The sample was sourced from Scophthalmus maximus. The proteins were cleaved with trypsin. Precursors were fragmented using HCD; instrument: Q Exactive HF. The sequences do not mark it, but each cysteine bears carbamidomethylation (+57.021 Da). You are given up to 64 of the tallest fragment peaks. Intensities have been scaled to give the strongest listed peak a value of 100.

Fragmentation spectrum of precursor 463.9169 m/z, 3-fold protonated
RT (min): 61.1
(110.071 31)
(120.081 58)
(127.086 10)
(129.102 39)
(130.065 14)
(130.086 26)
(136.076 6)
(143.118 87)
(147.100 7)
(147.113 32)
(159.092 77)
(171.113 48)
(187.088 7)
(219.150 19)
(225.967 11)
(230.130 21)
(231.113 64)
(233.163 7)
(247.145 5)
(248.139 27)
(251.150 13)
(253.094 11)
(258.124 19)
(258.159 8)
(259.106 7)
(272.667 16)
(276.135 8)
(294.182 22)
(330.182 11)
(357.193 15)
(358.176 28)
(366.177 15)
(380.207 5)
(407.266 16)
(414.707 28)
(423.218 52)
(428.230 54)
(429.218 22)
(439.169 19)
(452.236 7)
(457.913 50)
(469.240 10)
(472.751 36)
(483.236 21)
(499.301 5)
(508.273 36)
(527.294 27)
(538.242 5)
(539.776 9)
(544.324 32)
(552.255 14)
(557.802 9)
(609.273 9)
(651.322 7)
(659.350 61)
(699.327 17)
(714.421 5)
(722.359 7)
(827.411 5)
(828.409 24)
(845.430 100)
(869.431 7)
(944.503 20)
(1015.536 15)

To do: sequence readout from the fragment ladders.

With a charge of 3+, the precursor at m/z 463.9169 amounts to 1388.729 Da as a neutral molecule.

y series (read from the C-terminus; start 19.018, water plus a proton):
y1 147.113: +128.095 = K
y2 294.182: +147.069 = F
y3 407.266: +113.084 = L/I
y4 544.324: +137.058 = H
y5 659.350: +115.026 = D
y6 845.430: +186.080 = W
y7 944.503: +99.073 = V
y8 1015.536: +71.033 = A
Gap from the last y ion to MH+: 374.20 = residues not identified by this step

Reading, N- to C-terminus: <gap 374.20>AVWDHLFK (unresolved stretches are given as masses). L = Leu or Ile.

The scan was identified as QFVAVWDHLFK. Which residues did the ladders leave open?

QFV weighs 374.195, for the gap of 374.20.
Its calculated mass is 1388.724 Da, and the precursor gives 1388.729.

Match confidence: very high, 99%
Peak identities: [(110.071, "imm. H"), (120.081, "imm. F"), (129.102, "y1-H2O+"), (130.086, "y1-NH3+"), (143.118, "int. VA-CO"), (147.113, "y1+"), (159.092, "imm. W"), (171.113, "int. VA"), (219.150, "int. FV-CO"), (247.145, "int. FV"), (248.139, "a2+"), (251.150, "int. HL"), (253.094, "int. DH"), (258.124, "b2-H2O+"), (259.106, "b2-NH3+"), (272.667, "y4++"), (276.135, "b2+"), (294.182, "y2+"), (330.182, "y5++"), (357.193, "b3-H2O+"), (358.176, "b3-NH3+"), (366.177, "int. DHL"), (407.266, "y3+"), (414.707, "y6-NH3++"), (423.218, "y6++"), (428.230, "b4-H2O+"), (429.218, "b4-NH3+"), (439.169, "int. WDH"), (457.913, "p-H2O+++"), (472.751, "y7++"), (483.236, "b8-H2O++"), (508.273, "y8++"), (527.294, "b5-H2O+"), (538.242, "int. VWDH"), (539.776, "b9-H2O++"), (544.324, "y4+"), (552.255, "int. WDHL"), (557.802, "y9++"), (659.350, "y5+"), (828.409, "b7-H2O+"), (845.430, "y6+"), (944.503, "y7+"), (1015.536, "y8+")]